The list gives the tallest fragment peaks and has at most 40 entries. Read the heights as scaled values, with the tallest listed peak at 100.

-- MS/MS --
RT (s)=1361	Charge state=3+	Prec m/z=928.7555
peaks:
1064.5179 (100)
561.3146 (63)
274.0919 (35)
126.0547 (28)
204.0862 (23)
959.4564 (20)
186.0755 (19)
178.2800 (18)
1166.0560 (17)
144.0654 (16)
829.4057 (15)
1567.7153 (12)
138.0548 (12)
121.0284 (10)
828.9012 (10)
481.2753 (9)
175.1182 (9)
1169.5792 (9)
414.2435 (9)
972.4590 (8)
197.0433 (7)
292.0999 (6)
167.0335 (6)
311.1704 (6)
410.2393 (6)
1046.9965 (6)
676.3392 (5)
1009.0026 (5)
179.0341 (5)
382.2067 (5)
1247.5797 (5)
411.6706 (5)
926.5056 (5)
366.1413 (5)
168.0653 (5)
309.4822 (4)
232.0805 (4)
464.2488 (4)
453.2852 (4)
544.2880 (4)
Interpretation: unassigned
Neutral mass: 2783.245 Da

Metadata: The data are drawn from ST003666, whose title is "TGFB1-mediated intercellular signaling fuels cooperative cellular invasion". Taxonomy: Homo sapiens. Protease used: trypsin. These are HCD spectra acquired on Thermo Orbitrap Fusion Lumos Tribrid.